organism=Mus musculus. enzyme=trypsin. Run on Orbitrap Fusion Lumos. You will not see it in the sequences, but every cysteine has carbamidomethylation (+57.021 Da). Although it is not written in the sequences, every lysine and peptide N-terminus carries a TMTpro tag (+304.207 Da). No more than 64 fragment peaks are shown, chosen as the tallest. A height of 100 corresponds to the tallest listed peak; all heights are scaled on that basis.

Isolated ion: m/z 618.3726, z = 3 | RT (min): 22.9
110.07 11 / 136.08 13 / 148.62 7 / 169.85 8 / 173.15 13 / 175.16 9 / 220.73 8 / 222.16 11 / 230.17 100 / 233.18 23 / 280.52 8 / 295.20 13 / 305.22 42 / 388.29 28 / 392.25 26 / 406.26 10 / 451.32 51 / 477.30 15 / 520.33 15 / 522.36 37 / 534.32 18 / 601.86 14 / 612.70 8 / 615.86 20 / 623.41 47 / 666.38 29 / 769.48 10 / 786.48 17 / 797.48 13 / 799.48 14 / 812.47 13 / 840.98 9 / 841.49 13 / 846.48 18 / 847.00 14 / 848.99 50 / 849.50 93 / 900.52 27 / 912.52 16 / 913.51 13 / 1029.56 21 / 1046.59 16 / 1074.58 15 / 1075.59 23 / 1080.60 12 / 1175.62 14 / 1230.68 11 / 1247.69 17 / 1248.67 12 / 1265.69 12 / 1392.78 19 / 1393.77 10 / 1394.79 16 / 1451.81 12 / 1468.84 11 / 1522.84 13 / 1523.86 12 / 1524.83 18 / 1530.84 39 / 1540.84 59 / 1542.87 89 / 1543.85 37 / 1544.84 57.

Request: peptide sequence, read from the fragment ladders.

The neutral mass of the precursor (m/z 618.3726, 3+) is 1852.096 Da.

Beginning at water plus a proton (19.018), read the y ions from the C-terminus:
y1 451.32: +432.30 = K(+304.21)
y2 522.36: +71.04 = A
y3 623.41: +101.05 = T
y4 786.48: +163.07 = Y
y5 900.52: +114.04 = N
y6 1029.56: +129.04 = E
Remainder from the last y ion to MH+: 823.54 = maybe K(+304.21) + S, after taking off the terminal +304.21; order not shown

b ions, from the N-terminus, starting at a proton (1.007):
b1 392.25: +391.24 = S with the terminal +304.21
b ion 1230.68: +838.43 = a gap, not read here
MH+ less water exceeds the last b ion by 604.41, corresponding to a gap, not read here

The complement of y 1029.56 lies 432.30 from b 392.25: K(+304.21)

Match: SKENYTAK, calculated mass 1852.088 Da.

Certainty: 99%
Identified fragments: 136.08 = imm Y, 305.22 = intact tag, 392.25 = b1, 451.32 = y1, 477.30 = b3++, 522.36 = y2, 534.32 = b4++, 612.70 = precursor-NH3+++, 615.86 = b5++, 623.41 = y3, 666.38 = b6++, 786.48 = y4, 900.52 = y5, 1029.56 = y6, 1230.68 = b5